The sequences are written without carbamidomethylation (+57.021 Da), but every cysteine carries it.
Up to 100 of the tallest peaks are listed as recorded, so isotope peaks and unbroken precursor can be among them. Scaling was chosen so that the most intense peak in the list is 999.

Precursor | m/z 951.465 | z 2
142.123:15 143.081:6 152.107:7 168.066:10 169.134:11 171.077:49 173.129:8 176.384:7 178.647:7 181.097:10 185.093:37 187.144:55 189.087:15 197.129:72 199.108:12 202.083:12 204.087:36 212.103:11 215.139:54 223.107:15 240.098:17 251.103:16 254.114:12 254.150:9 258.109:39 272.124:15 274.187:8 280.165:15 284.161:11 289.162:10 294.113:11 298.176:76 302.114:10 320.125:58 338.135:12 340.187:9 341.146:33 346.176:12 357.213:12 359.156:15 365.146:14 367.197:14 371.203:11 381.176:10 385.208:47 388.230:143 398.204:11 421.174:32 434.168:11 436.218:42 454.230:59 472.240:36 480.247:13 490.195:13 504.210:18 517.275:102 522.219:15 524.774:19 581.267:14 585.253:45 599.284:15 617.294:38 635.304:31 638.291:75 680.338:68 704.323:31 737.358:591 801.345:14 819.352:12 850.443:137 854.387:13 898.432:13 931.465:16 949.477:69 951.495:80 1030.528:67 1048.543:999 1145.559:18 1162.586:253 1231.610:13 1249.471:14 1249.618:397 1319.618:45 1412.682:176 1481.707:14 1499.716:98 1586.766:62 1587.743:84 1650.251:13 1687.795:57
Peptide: LTTSSYSNPTIGYENRV (firm)
PTMs: none
Molecular formula: C82H128N22O30
Matched intensity: 75%
Organism: Mus musculus
Neutral mass: 1900.915 Da
Residues the ladder does not order: L1-T2, T3-S4, P9-T10, R16-V17
Interpreted peaks:
- 171.077: internal TS-H2O
- 181.097: internal PT-H2O
- 187.144: a2
- 189.087: internal TS
- 197.129: b2-H2O
- 199.108: internal PT
- 202.083: internal SN
- 212.103: internal NP
- 215.139: b2
- 223.107: internal SY-CO
- 251.103: internal SY
- 274.187: y2
- 298.176: b3-H2O
- 320.125: internal SSY-H2O
- 338.135: internal SSY
- 365.146: internal YSN
- 371.203: y3-NH3
- 385.208: b4-H2O
- 388.230: y3
- 472.240: b5-H2O
- 517.275: y4
- 524.774: y9²⁺
- 635.304: b6-H2O
- 680.338: y5
- 737.358: y6
- 850.443: y7
- 854.387: b8
- 1030.528: y9-H2O
- 1048.543: y9
- 1145.559: y10-NH3
- 1162.586: y10
- 1231.610: y11-H2O
- 1249.618: y11
- 1412.682: y12
- 1481.707: y13-H2O
- 1499.716: y13
- 1687.795: y15

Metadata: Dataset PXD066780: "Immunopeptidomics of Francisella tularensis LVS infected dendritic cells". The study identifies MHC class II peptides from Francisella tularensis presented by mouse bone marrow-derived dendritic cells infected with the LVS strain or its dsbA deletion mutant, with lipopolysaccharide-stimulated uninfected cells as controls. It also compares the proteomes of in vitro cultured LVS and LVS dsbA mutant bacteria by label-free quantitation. Proteolytic digestion was not part of the sample preparation. Measured on Q Exactive.